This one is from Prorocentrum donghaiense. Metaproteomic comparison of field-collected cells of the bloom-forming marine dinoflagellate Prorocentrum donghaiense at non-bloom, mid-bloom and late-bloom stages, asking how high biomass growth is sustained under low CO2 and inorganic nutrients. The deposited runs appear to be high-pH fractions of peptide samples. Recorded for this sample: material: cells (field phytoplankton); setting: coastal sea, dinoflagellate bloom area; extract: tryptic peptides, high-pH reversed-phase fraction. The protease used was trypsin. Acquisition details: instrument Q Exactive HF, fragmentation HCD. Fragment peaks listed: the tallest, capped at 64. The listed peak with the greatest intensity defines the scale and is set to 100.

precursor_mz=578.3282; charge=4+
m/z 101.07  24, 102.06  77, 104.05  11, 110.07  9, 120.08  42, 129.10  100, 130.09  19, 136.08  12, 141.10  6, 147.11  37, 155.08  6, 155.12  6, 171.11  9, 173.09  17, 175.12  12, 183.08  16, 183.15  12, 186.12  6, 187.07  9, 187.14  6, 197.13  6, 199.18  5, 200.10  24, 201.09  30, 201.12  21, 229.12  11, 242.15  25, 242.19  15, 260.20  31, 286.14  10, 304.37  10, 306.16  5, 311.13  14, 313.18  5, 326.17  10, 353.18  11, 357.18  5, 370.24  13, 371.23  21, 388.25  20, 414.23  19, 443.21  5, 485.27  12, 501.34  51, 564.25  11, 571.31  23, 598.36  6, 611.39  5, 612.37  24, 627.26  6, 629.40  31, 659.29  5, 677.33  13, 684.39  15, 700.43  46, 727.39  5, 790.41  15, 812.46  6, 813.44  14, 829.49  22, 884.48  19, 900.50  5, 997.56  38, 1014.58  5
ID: KLAEEIEALKGEVAEAQLQLK
Est. probability: 99%
Mods: none
Mass error: -0.2 ppm
Share of listed intensity explained: 62%
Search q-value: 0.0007
From protein: Uncharacterized protein (PCOR1329_LOCUS13468, A0ABN9QP73)
Location: 420-440
Neutral mass: 2309.284 Da
Peaks accounted for:
m/z 101.07  24 = imm. Q, 102.06  77 = imm. E, 104.05  11 = none, 110.07  9 = none, 120.08  42 = none, 129.10  100 = y1-H2O, 130.09  19 = y1-NH3, 136.08  12 = none, 141.10  6 = none, 147.11  37 = y1, 155.08  6 = none, 155.12  6 = none, 171.11  9 = none, 173.09  17 = none, 175.12  12 = none, 183.08  16 = none, 183.15  12 = none, 186.12  6 = none, 187.07  9 = none, 187.14  6 = none, 197.13  6 = none, 199.18  5 = none, 200.10  24 = none, 201.09  30 = none, 201.12  21 = none, 229.12  11 = none, 242.15  25 = none, 242.19  15 = b2, 260.20  31 = y2, 286.14  10 = internal-GEV, 304.37  10 = none, 306.16  5 = none, 311.13  14 = none, 313.18  5 = internal-AQL, 326.17  10 = none, 353.18  11 = none, 357.18  5 = internal-GEVA, 370.24  13 = y3-H2O, 371.23  21 = y3-NH3, 388.25  20 = y3, 414.23  19 = internal-KGEV, 443.21  5 = internal-LAEE, 485.27  12 = none, 501.34  51 = y4, 564.25  11 = none, 571.31  23 = b5, 598.36  6 = none, 611.39  5 = none, 612.37  24 = y5-NH3, 627.26  6 = none, 629.40  31 = y5, 659.29  5 = none, 677.33  13 = none, 684.39  15 = b6, 700.43  46 = y6, 727.39  5 = none, 790.41  15 = none, 812.46  6 = y7-NH3, 813.44  14 = b7, 829.49  22 = y7, 884.48  19 = b8, 900.50  5 = y8, 997.56  38 = b9, 1014.58  5 = none
Likely also present: GRGEMQLGILIEEMR/3 at m/z 577.97, with 175.12 [y1]; 306.16 [y2]; 564.25 [y4]; 659.29 [b6]; 677.33 [y5]; 790.41 [y6]